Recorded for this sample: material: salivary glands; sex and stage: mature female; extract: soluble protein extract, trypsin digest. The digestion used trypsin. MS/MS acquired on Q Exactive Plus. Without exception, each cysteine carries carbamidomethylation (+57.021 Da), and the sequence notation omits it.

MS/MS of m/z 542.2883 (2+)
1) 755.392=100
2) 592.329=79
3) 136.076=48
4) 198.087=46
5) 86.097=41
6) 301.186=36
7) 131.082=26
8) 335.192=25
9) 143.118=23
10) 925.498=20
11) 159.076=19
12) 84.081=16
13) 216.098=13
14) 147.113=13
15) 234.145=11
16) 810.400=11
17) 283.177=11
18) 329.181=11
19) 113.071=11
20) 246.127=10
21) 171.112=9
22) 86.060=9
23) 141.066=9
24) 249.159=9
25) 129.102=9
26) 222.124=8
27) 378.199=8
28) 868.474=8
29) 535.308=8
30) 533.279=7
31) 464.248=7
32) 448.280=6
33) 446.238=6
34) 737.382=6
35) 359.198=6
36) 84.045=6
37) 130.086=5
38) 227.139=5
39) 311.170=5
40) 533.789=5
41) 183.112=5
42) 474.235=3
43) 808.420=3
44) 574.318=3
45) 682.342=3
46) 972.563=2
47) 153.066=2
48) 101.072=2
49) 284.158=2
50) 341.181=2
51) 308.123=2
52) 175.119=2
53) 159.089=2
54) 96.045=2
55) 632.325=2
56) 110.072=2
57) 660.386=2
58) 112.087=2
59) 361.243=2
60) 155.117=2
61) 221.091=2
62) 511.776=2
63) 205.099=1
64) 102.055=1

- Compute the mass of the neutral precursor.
  In daltons, 1082.562, from (m/z − 1.00728) × 2.

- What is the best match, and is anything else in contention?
  GTGLYGSITSK (prob. 0.99)

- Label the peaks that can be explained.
  * 755.392 = y7
* 592.329 = y6
* 136.076 = imm. Y
* 198.087 = b3-H2O
* 86.097 = imm. L/I
* 301.186 = a4
* 131.082 = a2
* 335.192 = y3
* 143.118 = int GL-CO
* 925.498 = y9
* 159.076 = b2
* 84.081 = imm. K-NH3
* 216.098 = b3
* 147.113 = y1
* 234.145 = y2
* 329.181 = b4
* 171.112 = int GL
* 141.066 = b2-H2O
* 129.102 = y1-H2O
* 378.199 = y7^2+
* 868.474 = y8
* 535.308 = y5
* 533.279 = parent-H2O^2+
* 448.280 = y4
* 737.382 = y7-H2O
* 130.086 = y1-NH3
* 311.170 = b4-H2O
* 474.235 = b5-H2O
* 574.318 = y6-H2O
* 308.123 = int YGS
* 221.091 = int YG

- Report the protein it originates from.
  Acetyltransferase component of pyruvate dehydrogenase complex (NEZAVI_LOCUS15226, A0A9P0MX62), residues 247 to 257.

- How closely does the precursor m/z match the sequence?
  Referenced to the computed m/z of 542.2877, the error is +1.2 ppm.